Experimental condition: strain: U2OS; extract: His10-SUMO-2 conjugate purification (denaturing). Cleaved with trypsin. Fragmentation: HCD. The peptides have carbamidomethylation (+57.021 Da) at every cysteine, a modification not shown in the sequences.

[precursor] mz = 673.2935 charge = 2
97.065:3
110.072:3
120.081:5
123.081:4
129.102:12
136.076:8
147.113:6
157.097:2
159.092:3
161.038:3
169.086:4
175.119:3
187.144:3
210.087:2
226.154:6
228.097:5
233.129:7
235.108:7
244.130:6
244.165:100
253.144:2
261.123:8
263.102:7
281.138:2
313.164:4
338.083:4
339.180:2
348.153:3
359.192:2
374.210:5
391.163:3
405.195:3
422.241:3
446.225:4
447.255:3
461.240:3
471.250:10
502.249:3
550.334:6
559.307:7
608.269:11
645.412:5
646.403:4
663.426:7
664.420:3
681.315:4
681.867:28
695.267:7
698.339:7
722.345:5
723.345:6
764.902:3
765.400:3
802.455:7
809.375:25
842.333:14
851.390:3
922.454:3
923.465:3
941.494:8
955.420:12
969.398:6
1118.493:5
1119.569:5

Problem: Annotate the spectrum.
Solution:
147.113  y(1) +K
695.267  y(6)
842.333  y(7) +F
955.420  y(8) +L
1118.493  y(9) +Y
608.269  y(10)++ +P
228.097  b(2) +(carb)-SP
391.163  b(3) +Y
129.102  y(1)-H2O
244.130  y(2)-H2O
210.087  b(2)-H2O
120.081  imm F
136.076  imm Y

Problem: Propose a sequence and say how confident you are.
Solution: (carb)-SPYLFSCGEDK
Probability: 99%
Other contenders: n/a

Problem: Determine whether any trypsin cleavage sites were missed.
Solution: Zero.